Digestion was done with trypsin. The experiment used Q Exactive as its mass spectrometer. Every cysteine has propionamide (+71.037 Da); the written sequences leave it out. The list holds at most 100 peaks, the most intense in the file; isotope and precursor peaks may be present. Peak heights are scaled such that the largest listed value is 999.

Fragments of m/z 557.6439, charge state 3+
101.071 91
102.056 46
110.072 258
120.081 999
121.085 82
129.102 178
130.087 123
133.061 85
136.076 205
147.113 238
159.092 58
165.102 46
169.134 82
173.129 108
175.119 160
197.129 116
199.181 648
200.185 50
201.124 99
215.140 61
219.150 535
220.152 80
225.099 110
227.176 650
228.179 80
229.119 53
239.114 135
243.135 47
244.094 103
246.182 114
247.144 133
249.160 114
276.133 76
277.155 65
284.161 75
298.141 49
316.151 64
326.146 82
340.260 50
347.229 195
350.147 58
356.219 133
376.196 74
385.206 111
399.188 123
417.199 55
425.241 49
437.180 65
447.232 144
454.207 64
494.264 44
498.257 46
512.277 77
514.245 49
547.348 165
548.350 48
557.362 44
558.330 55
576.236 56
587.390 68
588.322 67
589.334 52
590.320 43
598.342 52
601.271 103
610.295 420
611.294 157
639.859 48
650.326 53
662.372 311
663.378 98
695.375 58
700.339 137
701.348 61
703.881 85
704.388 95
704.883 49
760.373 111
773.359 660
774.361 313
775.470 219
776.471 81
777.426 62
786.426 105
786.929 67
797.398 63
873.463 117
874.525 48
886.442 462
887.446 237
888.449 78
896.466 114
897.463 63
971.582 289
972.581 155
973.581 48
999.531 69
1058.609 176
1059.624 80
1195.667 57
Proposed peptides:
1. VFQTHSPVIDSITVK	99%
Mods: none; Explained intensity: 46%; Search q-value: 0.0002; Observed mass: 1669.910 Da; Order not fixed by the main ion series: Q3-T4, S11-I12
Assignments: 101.071 = imm. Q; 110.072 = imm. H; 120.081 = imm. F; 121.085 = imm. F iso1; 129.102 = y1-H2O; 130.087 = y1-NH3; 147.113 = y1; 219.150 = a2; 220.152 = a2 iso1; 246.182 = y2; 247.144 = b2; 284.161 = int SPV; 298.141 = int IDS-H2O; 316.151 = int IDS; 326.146 = int THS; 347.229 = y3; 417.199 = int DSIT; 425.241 = int PVID; 454.207 = int QTHS; 514.245 = int FQTH; 547.348 = y5; 548.350 = y5 iso1; 589.334 = y11-H2O 2+; 598.342 = y11 2+; 639.859 = y12-H2O 2+; 662.372 = y6; 663.378 = y6 iso1; 700.339 = b6; 701.348 = b6 iso1; 703.881 = y13-H2O 2+; 704.388 = y13-NH3 2+; 704.883 = y13-NH3 2+ iso1; 775.470 = y7; 776.471 = y7 iso1; 777.426 = y14-H2O 2+; 786.426 = y14 2+; 786.929 = y14 2+ iso1; 797.398 = b7; 874.525 = y8; 896.466 = b8; 897.463 = b8 iso1; 971.582 = y9; 972.581 = y9 iso1; 973.581 = y9 iso2; 1058.609 = y10; 1195.667 = y11